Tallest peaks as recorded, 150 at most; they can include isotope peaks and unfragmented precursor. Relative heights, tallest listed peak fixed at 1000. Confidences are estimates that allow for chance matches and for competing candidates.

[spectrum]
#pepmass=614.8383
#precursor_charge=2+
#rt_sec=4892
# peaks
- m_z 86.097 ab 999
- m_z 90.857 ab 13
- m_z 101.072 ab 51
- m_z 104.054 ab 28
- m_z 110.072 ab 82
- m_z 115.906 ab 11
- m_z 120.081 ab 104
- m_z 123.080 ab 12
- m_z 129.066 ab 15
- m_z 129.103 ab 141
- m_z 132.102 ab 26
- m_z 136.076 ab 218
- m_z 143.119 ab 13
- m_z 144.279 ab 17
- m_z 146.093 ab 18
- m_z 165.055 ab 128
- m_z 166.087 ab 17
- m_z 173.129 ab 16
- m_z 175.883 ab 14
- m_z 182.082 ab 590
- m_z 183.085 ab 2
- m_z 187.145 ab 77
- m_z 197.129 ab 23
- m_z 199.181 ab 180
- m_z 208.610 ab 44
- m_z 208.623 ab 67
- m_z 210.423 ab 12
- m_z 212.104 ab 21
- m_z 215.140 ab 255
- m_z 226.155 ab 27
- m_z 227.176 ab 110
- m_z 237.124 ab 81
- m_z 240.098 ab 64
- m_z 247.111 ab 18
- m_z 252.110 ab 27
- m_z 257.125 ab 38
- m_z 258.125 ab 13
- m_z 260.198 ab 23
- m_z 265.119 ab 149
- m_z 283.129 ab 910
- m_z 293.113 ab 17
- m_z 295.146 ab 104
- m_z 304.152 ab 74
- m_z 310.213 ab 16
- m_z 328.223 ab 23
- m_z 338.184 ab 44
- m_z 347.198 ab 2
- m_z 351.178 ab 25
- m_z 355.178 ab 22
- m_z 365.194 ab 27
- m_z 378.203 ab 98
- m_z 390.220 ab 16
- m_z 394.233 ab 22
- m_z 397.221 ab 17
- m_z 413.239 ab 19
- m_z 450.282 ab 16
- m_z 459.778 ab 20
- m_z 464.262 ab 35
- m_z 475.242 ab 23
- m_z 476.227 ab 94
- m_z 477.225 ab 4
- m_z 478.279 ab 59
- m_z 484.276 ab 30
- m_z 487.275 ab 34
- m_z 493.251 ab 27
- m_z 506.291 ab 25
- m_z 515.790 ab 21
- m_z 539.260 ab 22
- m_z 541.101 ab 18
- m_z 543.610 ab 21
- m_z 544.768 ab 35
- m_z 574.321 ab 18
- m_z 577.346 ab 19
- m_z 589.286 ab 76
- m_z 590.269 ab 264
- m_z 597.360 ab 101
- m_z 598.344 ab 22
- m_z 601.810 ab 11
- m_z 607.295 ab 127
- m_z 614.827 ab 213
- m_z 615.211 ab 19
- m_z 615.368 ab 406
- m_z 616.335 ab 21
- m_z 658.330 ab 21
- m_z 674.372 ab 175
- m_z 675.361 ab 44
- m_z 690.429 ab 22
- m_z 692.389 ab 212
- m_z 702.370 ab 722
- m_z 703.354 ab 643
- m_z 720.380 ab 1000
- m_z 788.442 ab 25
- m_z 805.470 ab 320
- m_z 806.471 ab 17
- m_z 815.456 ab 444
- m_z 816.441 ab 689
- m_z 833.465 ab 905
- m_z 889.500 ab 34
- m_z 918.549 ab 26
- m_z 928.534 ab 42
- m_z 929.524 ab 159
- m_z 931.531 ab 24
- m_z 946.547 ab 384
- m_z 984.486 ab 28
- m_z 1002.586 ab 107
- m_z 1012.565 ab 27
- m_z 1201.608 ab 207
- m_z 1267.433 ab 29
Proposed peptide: QQVHNLLLTY
Probability: 0.99
Modified residues: none | Precursor error: +0.7 ppm | Cleavages seen: 7 of 9 | Source protein: ADP-ribosylation factor-like protein 6-interacting protein 1 (ARL6IP1, Q15041) | Taxon: Homo sapiens
Fragment annotation:
* 182.082 = y1
* 283.129 = y2
* 257.125 = b2
* 493.251 = b4
* 607.295 = b5
* 304.152 = b5²⁺
* 720.380 = b6
* 833.465 = b7
* 946.547 = b8
* 265.119 = y2-H2O
* 378.203 = y3-H2O
* 240.098 = b2-NH3
* 338.184 = b3-H2O
* 475.242 = b4-H2O
* 476.227 = b4-NH3
* 589.286 = b5-H2O
* 590.269 = b5-NH3
* 295.146 = b5-H2O²⁺
* 702.370 = b6-H2O
* 703.354 = b6-NH3
* 815.456 = b7-H2O
* 816.441 = b7-NH3
* 928.534 = b8-H2O
* 929.524 = b8-NH3
* 515.790 = b9-NH3²⁺
* 101.072 = a1
* 692.389 = a6
* 805.470 = a7
* 918.549 = a8
* 187.145 = internal LT-CO
* 197.129 = internal LT-H2O
* 199.181 = internal LL-CO
* 215.140 = internal LT
* 227.176 = internal LL
* 252.110 = internal HN
* 310.213 = internal LLT-H2O
* 328.223 = internal LLT
* 351.178 = internal VHN
* 365.194 = internal QVH
* 464.262 = internal VHNL
* 478.279 = internal HNLL
* 86.097 = immonium L/I
* 110.072 = immonium H
* 136.076 = immonium Y
* 183.085 = y1+i
* 806.471 = a7+i

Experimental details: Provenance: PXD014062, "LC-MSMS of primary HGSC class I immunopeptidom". Organism(s): Homo sapiens. Sample details: material: ovarian tumor tissue; clinical group: high-grade serous ovarian carcinoma; extract: MHC class I immunoprecipitated peptides (W6/32). No enzymatic digestion preceded the measurement of these peptides. Mass spectrometer used: Q Exactive HF.